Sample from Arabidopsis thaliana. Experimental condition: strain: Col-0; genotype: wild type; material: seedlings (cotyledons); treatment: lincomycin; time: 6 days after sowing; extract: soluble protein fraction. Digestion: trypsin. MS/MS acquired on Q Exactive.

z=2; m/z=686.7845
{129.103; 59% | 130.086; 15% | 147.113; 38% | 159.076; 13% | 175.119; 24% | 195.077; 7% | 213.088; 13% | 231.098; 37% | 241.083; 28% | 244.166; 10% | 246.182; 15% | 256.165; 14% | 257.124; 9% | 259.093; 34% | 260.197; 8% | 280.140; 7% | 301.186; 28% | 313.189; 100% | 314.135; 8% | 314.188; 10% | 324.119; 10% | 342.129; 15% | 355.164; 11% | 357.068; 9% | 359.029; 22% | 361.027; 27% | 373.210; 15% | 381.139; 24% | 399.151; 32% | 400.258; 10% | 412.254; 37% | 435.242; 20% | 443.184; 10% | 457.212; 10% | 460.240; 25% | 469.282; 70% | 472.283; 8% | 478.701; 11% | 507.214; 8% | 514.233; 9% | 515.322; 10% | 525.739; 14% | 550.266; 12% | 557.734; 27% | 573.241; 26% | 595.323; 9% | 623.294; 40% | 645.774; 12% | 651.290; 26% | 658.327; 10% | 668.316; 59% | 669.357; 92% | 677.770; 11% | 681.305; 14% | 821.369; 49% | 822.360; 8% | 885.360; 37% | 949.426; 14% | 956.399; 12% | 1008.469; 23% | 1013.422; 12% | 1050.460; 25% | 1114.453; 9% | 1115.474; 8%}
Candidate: EETGAGM(+15.99)MDC(+57.02)KK [probable, 95%]
Modifications: oxidation on M7 and carbamidomethylation on C10; Precursor mass error: +5.5 ppm; Share of listed intensity explained: 37%; Bonds covered: 8 of 11; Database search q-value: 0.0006; Precursor neutral mass: 1371.554 Da; Residues the ladder does not order: G6-M7, C10-K11
Labelled peaks: {"129.103": "y1-H2O", "130.086": "y1-NH3", "147.113": "y1", "231.098": "a2", "241.083": "b2-H2O", "259.093": "b2", "342.129": "b3-H2O", "399.151": "b4-H2O", "435.242": "y3", "443.184": "y7^2+", "478.701": "y8^2+", "507.214": "y9^2+", "525.739": "y10-CH4SO^2+", "550.266": "y4", "557.734": "y10^2+", "677.770": "parent-H2O^2+", "681.305": "y5", "821.369": "y7-CH4SO", "885.360": "y7", "949.426": "y9-CH4SO", "956.399": "y8", "1013.422": "y9", "1114.453": "y10"}